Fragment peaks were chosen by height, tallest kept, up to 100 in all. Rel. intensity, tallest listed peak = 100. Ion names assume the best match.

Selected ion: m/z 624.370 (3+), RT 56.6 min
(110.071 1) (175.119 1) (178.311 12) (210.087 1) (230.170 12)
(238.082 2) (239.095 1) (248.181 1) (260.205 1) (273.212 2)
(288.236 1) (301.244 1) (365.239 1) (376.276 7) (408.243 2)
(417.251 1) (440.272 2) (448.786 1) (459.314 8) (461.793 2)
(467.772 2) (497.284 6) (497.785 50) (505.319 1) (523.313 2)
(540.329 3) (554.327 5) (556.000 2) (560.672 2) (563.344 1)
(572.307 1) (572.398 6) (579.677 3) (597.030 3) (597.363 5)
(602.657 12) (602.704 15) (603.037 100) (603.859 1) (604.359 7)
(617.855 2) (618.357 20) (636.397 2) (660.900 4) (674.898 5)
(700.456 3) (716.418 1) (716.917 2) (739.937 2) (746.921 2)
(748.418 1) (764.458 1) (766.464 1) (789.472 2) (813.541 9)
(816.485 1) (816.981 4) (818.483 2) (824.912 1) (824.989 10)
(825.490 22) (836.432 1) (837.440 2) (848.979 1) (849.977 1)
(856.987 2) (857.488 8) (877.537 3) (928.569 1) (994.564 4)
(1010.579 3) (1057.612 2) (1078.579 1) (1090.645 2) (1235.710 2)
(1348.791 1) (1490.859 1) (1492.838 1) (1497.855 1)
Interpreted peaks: [(603.037, "precursor-CH4SO+++"), (497.785, "b4++"), (618.357, "b6++"), (230.170, "intact tag"), (813.541, "y5-CH4SO"), (459.314, "y2-CH4SO"), (376.276, "y1"), (572.398, "y3-CH4SO"), (554.327, "b5++"), (674.898, "b7++"), (994.564, "b4"), (700.456, "y4-CH4SO"), (877.537, "y5"), (636.397, "y3"), (440.272, "b3++"), (523.313, "y2"), (1235.710, "b6"), (1057.612, "y7-CH4SO"), (739.937, "y8++"), (748.418, "b8++"), (764.458, "y4"), (365.239, "a1"), (928.569, "y6-CH4SO"), (1348.791, "b7")]
Sequence: [TMT6plex]-YK[TMT6plex]EDIQLM[Oxidation]K[TMT6plex]
Posterior probability: 99%
Theoretical neutral mass: 1870.0843 Da | Share of listed intensity explained: 58% | Order not fixed by the main ion series: K2-E3

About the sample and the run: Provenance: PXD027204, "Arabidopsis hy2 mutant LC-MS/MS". Source species: Arabidopsis thaliana. Sample conditions: strain: Col-4; material: seedlings; genotype: wild type; medium: half-strength Murashige and Skoog, 1% sucrose, agar; fraction: 5. The protein sample was treated with trypsin for digestion. Spectra were acquired by HCD fragmentation; the instrument was Orbitrap Fusion Lumos.